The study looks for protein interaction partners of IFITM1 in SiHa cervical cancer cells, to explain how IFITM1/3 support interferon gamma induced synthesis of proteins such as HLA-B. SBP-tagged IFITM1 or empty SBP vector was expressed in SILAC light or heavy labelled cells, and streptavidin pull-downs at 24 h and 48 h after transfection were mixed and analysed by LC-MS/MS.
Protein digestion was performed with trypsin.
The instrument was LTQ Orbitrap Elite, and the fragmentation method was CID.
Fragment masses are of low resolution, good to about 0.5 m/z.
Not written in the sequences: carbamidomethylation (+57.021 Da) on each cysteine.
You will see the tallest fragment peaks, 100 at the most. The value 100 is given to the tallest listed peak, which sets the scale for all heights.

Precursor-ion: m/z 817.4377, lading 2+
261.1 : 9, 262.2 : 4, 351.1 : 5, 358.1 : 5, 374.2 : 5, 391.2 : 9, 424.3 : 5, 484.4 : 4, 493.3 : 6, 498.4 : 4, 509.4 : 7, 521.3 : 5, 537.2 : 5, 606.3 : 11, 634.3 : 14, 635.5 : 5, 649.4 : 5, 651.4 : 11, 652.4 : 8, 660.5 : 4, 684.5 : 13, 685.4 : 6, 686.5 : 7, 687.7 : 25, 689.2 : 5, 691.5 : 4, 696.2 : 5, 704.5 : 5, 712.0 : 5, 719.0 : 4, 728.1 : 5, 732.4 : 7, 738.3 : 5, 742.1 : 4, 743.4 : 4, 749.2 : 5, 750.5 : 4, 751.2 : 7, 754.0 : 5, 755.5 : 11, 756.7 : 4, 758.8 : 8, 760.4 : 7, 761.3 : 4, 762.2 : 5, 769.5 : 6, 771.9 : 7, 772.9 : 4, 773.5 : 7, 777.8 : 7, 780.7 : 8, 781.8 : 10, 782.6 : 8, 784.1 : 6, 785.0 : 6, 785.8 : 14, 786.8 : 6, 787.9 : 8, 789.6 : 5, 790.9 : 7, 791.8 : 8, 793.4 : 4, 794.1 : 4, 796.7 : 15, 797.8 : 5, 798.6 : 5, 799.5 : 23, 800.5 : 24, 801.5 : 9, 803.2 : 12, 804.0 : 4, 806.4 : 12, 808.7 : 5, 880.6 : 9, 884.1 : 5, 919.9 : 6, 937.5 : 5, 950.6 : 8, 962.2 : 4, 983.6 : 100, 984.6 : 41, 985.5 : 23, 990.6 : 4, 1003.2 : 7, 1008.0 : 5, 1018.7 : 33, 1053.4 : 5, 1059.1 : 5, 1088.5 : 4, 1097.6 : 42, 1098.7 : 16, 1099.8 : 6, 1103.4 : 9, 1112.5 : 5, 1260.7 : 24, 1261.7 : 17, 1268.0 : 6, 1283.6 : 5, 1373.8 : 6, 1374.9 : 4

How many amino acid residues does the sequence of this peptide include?
It contains 14 residues.

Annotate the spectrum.
498.4 y(4)
684.5 y(6) +GE
983.6 y(9) +PTT
1097.6 y(10) +N
1260.7 y(11) +Y
1373.8 y(12) +I
687.7 y(12)^2
261.1 b(2) +LF
374.2 b(3) +I
651.4 b(5) +YN
950.6 b(8) +PTT
1283.6 b(11) +GEF
634.3 b(5)-17
990.6 b(9)-17
509.4 a(4)
635.5 b(5)-17+i
685.4 y(6)+i
984.6 y(9)+i
1098.7 y(10)+i
1261.7 y(11)+i
1374.9 y(12)+i

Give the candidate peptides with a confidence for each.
{"LFIYNPTTGEFLGR[Label:13C(6)]": 0.99}

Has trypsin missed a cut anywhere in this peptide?
No.

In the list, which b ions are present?
b2, b3, b5, b8 and b11.

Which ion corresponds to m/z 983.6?
Assignment for m/z 983.6: y(9), i.e. the last 9 residues (PTTGEFLGR), charge 1+.